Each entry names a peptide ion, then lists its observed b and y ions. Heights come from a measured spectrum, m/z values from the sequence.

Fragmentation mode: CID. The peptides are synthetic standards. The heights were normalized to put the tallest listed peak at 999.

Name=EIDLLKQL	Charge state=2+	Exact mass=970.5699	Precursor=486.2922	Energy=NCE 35
(243.134 220) b2
(260.160 460) y2
(356.716 30) b6^2
(358.161 20) b3
(365.229 30) y6^2
(388.255 999) y3
(420.745 270) b7^2
(421.771 110) y7^2
(471.245 100) b4
(501.340 280) y4
(584.329 150) b5
(614.424 70) y5
(712.424 110) b6
(729.451 230) y6
(840.483 230) b7

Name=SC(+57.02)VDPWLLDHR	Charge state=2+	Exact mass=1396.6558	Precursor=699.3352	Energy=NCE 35
(248.070 120) b2
(312.178 190) y2
(347.138 40) b3
(427.205 70) y3
(462.165 210) b4
(468.756 130) y7^2
(526.270 50) y8^2
(540.289 100) y4
(575.804 80) y9^2
(653.373 110) y5
(655.819 30) y10^2
(745.297 40) b6
(839.452 40) y6
(858.381 80) b7
(936.505 999) y7
(971.466 70) b8
(1051.532 190) y8
(1086.492 50) b9
(1150.600 90) y9
(1223.551 30) b10

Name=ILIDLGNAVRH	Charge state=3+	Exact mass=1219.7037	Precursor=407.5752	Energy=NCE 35
(156.077 20) y1
(227.175 180) b2
(312.178 20) y2
(327.178 20) y6^2
(340.259 20) b3
(383.720 80) y7^2
(441.233 70) y8^2
(455.286 30) b4
(482.283 60) y4
(497.775 999) y9^2
(554.317 160) y10^2

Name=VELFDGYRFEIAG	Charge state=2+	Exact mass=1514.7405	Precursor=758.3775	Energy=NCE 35
(229.118 30) b2
(260.160 30) y3
(342.202 50) b3
(489.271 30) b4
(536.271 30) y5
(564.280 20) b9^2
(604.298 70) b5
(628.801 400) b10^2
(644.322 100) y11^2
(661.319 20) b6
(685.343 999) b11^2
(692.373 120) y6
(708.843 20) y12^2
(720.862 709) b12^2
(824.383 60) b7
(855.436 40) y7
(912.457 120) y8
(980.484 120) b8
(1027.484 120) y9
(1127.552 40) b9
(1174.553 100) y10
(1256.595 280) b10
(1287.637 80) y11
(1369.679 70) b11

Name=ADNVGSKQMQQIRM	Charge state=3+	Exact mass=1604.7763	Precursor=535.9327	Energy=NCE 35
(301.114 40) b3
(306.159 20) y2
(338.184 10) y5^2
(400.183 100) b4
(403.704 10) y6^2
(419.243 30) y3
(457.204 10) b5
(466.219 10) b9^2
(547.302 50) y4
(575.297 70) y9^2
(594.277 20) b11^2
(603.808 999) y10^2
(653.342 100) y11^2
(675.361 30) y5
(710.363 70) y12^2
(728.870 40) b13^2
(767.877 20) y13^2

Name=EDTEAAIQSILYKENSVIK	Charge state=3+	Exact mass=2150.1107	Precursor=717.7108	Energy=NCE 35
(245.077 10) b2
(409.243 20) y7^2
(446.297 10) y4
(475.167 10) b4
(490.774 40) y8^2
(546.204 10) b5
(547.316 70) y9^2
(603.858 70) y10^2
(617.241 30) b6
(647.374 180) y11^2
(689.383 60) y6
(711.404 140) y12^2
(767.946 729) y13^2
(803.464 999) y14^2
(838.983 849) y15^2
(903.504 150) y16^2
(945.416 20) b9
(954.028 180) y17^2
(980.541 10) y8
(1011.541 10) y18^2

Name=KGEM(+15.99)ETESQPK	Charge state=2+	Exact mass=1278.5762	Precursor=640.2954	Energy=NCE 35
(244.166 895) y2
(315.166 83) b3
(345.177 42) y6^2
(346.650 62) b6^2
(372.224 62) y3
(454.687 83) b8^2
(459.256 562) y4
(483.216 104) y8^2
(518.716 104) b9^2
(567.243 21) b10^2
(588.299 187) y5
(591.244 250) b5
(689.346 250) y6
(692.292 146) b6
(818.389 146) y7
(821.335 479) b7
(908.367 83) b8
(965.424 83) y8
(1036.425 999) b9
(1094.467 125) y9
(1133.478 83) b10
(1151.489 749) y10

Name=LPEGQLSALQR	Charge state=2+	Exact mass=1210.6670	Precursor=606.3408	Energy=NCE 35
(211.144 30) b2
(303.178 30) y2
(340.187 40) b3
(416.262 50) y3
(487.299 90) y4
(525.267 70) b5
(549.799 999) y10^2
(574.331 260) y5
(638.351 60) b6
(687.415 190) y6
(725.383 10) b7
(796.420 20) b8
(815.473 60) y7
(872.495 200) y8
(909.504 20) b9
(1001.537 160) y9
(1037.563 20) b10
(1098.590 20) y10

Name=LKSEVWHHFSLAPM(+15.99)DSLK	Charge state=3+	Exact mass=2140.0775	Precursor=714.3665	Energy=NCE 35
(242.186 50) b2
(279.168 10) b5^2
(329.218 20) b3
(347.229 30) y3
(353.676 20) y6^2
(372.208 30) b6^2
(389.194 10) y7^2
(440.737 20) b7^2
(445.736 20) y8^2
(458.261 20) b4
(462.256 30) y4
(489.252 10) y9^2
(509.267 50) b8^2
(557.329 40) b5
(562.786 40) y10^2
(582.801 110) b9^2
(609.291 50) y5
(626.317 100) b10^2
(631.316 80) y11^2
(682.859 210) b11^2
(699.845 130) y12^2
(706.344 400) y6
(743.409 30) b6
(766.904 20) b13^2
(777.381 140) y7
(792.885 90) y13^2
(840.422 20) b14^2
(842.419 80) y14^2
(880.468 70) b7
(890.465 80) y8
(897.935 60) b15^2
(906.941 100) y15^2
(941.451 160) b16^2
(950.457 999) y16^2
(977.497 150) y9
(997.993 50) b17^2
(1014.504 60) y17^2
(1017.526 30) b8
(1124.566 80) y10
(1164.595 10) b9
(1261.625 30) y11

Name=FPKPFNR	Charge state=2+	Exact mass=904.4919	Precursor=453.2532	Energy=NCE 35
(175.119 60) y1
(245.128 120) b2
(267.145 30) y4^2
(289.162 20) y2
(331.193 829) y5^2
(373.223 140) b3
(379.719 380) y6^2
(436.230 70) y3
(533.283 999) y4
(661.378 230) y5
(731.388 20) b6
(758.431 30) y6

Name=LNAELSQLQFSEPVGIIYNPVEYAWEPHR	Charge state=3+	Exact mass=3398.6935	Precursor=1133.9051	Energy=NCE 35
(409.231 320) y3
(428.214 50) b4
(479.730 10) y7^2
(538.273 180) y4
(541.298 60) b5
(544.251 20) y8^2
(593.786 20) y9^2
(628.330 30) b6
(642.312 270) y10^2
(699.333 230) y11^2
(724.353 260) y5
(756.389 100) b7
(780.865 200) y12^2
(795.390 290) y6
(837.407 719) y13^2
(869.473 170) b8
(893.949 50) y14^2
(922.460 300) y15^2
(958.453 310) y7
(971.994 50) y16^2
(997.531 190) b9
(1020.521 999) y17^2
(1085.042 100) y18^2
(1087.496 210) y8
(1144.600 90) b10
(1186.564 60) y9
(1202.092 589) y20^2
(1231.632 100) b11
(1266.121 220) y21^2
(1283.617 470) y10
(1322.663 569) y22^2
(1360.674 270) b12
(1386.693 230) y23^2
(1397.660 190) y11
(1430.209 709) y24^2
(1457.727 10) b13
(1486.751 260) y25^2
(1551.272 20) y26^2
(1556.796 110) b14
(1560.723 150) y12
(1586.791 70) y27^2
(1613.817 70) b15
(1673.807 110) y13
(1726.901 210) b16
(1839.985 70) b17
(1843.913 30) y15

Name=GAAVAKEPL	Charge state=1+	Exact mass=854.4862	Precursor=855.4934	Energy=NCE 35
(299.171 10) b4
(370.208 60) b5
(486.292 20) y4
(498.303 50) b6
(557.329 20) y5
(627.346 999) b7
(656.398 10) y6
(724.399 30) b8
(727.435 10) y7